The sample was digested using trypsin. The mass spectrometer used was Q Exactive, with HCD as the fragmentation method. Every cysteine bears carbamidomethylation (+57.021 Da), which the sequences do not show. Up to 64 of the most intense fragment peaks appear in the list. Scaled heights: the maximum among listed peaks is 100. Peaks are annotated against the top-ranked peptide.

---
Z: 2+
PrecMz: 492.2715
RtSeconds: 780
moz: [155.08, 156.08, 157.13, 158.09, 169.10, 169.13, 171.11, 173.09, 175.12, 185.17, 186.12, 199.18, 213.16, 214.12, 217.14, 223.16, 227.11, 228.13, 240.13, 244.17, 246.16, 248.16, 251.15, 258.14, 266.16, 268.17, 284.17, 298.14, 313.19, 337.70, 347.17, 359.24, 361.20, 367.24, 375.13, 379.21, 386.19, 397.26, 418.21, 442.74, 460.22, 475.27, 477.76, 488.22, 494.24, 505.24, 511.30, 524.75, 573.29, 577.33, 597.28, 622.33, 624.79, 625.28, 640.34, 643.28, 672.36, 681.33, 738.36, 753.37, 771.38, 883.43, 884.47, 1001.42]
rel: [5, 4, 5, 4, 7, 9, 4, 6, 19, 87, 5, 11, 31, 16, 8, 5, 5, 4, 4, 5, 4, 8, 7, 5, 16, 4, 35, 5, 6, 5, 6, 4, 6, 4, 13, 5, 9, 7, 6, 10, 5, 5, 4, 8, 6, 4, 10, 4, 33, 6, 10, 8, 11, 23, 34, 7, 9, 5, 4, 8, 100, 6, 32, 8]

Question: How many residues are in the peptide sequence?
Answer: Residue count: 8.

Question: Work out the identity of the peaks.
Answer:
a2	185.17
b2	213.16
IH-CO internal	223.16
NI internal	228.13
IH internal	251.15
y2-H2O	266.16
y2	284.17
MEN internal	375.13
y6++	386.19
y3	397.26
y7++	442.74
LMEN internal	488.22
ENIH internal	494.24
y4	511.30
y5-H2O	622.33
y5	640.34
y6-H2O	753.37
y6	771.38
y7	884.47

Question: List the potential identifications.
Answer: VLMENIHK 99%

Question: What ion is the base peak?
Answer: It is y6 at m/z 771.38: the last 6 residues (MENIHK), charge 1+.

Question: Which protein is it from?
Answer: Ribosomal protein L19 (LOC104224431, A0A1U7WJF7, Nicotiana sylvestris), residues 137 to 144; number of other genes with the same peptide: 5.

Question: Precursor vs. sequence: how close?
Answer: The computed m/z is 492.2708; the error is therefore +1.5 ppm.

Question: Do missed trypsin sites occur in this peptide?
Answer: No, none.